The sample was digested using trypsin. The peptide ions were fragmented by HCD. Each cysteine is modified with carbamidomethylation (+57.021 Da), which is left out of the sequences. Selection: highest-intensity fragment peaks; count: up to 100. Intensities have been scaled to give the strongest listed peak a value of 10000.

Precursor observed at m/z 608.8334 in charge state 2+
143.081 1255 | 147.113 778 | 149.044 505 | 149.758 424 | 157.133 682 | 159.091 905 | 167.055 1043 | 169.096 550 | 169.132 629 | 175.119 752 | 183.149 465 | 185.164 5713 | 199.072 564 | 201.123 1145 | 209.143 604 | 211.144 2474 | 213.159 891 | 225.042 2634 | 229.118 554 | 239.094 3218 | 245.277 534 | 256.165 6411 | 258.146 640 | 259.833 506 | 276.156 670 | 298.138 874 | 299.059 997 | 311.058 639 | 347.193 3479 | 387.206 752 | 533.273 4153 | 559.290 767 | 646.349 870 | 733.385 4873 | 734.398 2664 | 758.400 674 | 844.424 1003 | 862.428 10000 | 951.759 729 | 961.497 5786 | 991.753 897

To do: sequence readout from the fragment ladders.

The precursor has m/z 608.8334 and charge 2+, which gives a neutral mass of 1215.652 Da.

In the y series, reading runs from the C-terminus and begins at water plus a proton (19.018):
y1 147.113: +128.095 = K
y2 276.156: +129.043 = E
y3 347.193: +71.037 = A
y4 533.273: +186.080 = W
y5 646.349: +113.076 = L/I
y6 733.385: +87.036 = S
y7 862.428: +129.043 = E
y8 961.497: +99.069 = V
Interval from the last y ion to the full peptide (MH+): 255.16 = a gap consistent with R + V

b series, read from the N-terminus, starting from a proton (1.007):
b2 143.081: +142.074 = a gap consistent with A + A
b3 256.165: +113.084 = L/I

What the steps support is {142.074}LVESLWAEK; they leave the rest open. Read L as L or I.

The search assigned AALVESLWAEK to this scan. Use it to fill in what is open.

AA weighs 142.074, for the gap of 142.074.
The whole peptide comes to 1215.650 Da, against 1215.652 measured.

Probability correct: 99%
Peak labels: [(862.428, "y7"), (256.165, "b3"), (961.497, "y8"), (185.164, "internal LV-CO"), (733.385, "y6"), (533.273, "y4"), (347.193, "y3"), (143.081, "b2"), (201.123, "internal SL"), (844.424, "y7-H2O"), (159.091, "imm. W"), (213.159, "internal LV"), (646.349, "y5"), (147.113, "y1"), (276.156, "y2"), (258.146, "y2-H2O"), (229.118, "internal VE")]